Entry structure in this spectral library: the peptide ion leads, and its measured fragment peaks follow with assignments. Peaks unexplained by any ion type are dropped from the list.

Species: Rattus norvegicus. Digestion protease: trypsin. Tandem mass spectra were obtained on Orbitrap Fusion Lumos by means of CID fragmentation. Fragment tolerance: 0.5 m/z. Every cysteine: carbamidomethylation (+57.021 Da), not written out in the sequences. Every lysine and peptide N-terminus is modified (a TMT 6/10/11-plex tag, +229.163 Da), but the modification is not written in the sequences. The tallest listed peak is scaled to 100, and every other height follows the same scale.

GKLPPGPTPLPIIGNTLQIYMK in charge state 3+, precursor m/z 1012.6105
376.28 15% [y1+]; 507.32 12% [y2+]; 603.94 28% [b8++]; 644.45 9% [b2+]; 670.32 44% [y3+]
671.27 9% [y3+ iso1]; 709.13 100% [b10++]; 757.52 40% [b3+ or b11++]; 783.40 27% [y4+]; 784.42 9% [y4+ iso1]
810.72 42% [y12++]; 813.97 31% [b12++]; 870.48 36% [b13++]; 899.22 24% [b14++]; 911.50 29% [y5+]
912.45 14% [y5+ iso1]; 915.70 23% [y14++]; 956.31 24% [b15++]; 1024.59 16% [y6+]; 1025.59 9% [y6+ iso1]
1054.38 17% [b17-H2O++]; 1063.06 9% [b17++]; 1127.03 25% [b18++]; 1140.51 41% [y19++]; 1183.71 26% [b19++]
1197.09 8% [y20++]; 1206.75 38% [b8+]; 1207.71 16% [b8+ iso1]; 1239.65 11% [y8+]; 1240.84 9% [y8+ iso1]
1265.21 16% [b20++]; 1279.67 9% [y9-NH3+]; 1296.70 40% [y9+]; 1297.69 23% [y9+ iso1]; 1331.04 20% [b21++]
1409.79 18% [y10+]; 1410.76 10% [y10+ iso1]; 1416.86 33% [b10+]; 1417.85 21% [b10+ iso1]; 1619.93 24% [y12+]
1620.92 21% [y12+ iso1]
Estimated confidence: very strong

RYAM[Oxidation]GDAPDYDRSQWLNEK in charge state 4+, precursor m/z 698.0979
470.34 53% [b6++]; 619.38 18% [y3+]; 645.46 40% [y8++]; 784.55 55% [y10++]; 890.35 19% [y12++]
926.21 100% [y13++]
Estimated confidence: very strong

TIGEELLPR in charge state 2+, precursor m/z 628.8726
272.17 14% [y2+]; 331.27 25% [b1+]; 444.27 15% [b2+]; 498.30 83% [y4+]; 501.19 20% [b3+]
602.35 25% [a4+]; 619.87 100% [precursor-H2O++]; 759.42 56% [b5+]; 813.40 41% [y7+]; 872.47 44% [b6+]
926.52 34% [y8+]; 985.59 72% [b7+]
Estimated confidence: very strong

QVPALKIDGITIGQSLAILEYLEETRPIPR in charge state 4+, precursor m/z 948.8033
358.20 10% [b1+]; 457.29 15% [b2+]; 548.42 8% [b6++]; 662.61 61% [b8++]; 691.07 8% [b9++]
747.49 16% [b10++]; 798.16 9% [b11++]; 854.62 8% [b12++]; 883.29 5% [b13++]; 907.22 9% [y15++]
1042.93 12% [y18++]; 1082.87 15% [b17++]; 1099.75 9% [y19++]; 1104.47 10% [b26+++]; 1110.74 5% [y9+]
1113.01 100% [y28+++]; 1145.83 35% [y29+++]; 1150.39 21% [y20++]; 1206.82 15% [y21++ or b29+++]; 1235.45 99% [y22++]
1292.87 13% [y23++]; 1349.53 11% [y24++]
Estimated confidence: very strong

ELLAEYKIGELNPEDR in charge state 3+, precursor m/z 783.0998
359.19 11% [b1+]; 472.20 10% [b2+]; 516.28 14% [y4+]; 557.35 30% [a3+]; 585.34 19% [b3+]
656.37 11% [b4+]; 700.86 13% [y10++ or b8-H2O++]; 710.14 46% [b8++]; 743.25 23% [y6+]; 744.37 11% [y6+ iso1]
803.21 44% [b10++]; 859.52 21% [b11++]; 916.79 96% [b12++]; 929.50 34% [y8+]; 938.47 11% [y14++]
994.94 10% [y15++]; 1020.63 16% [b14-H2O++]; 1029.79 60% [b14++]; 1042.52 11% [y9+]; 1087.34 100% [b15++]
Estimated confidence: very strong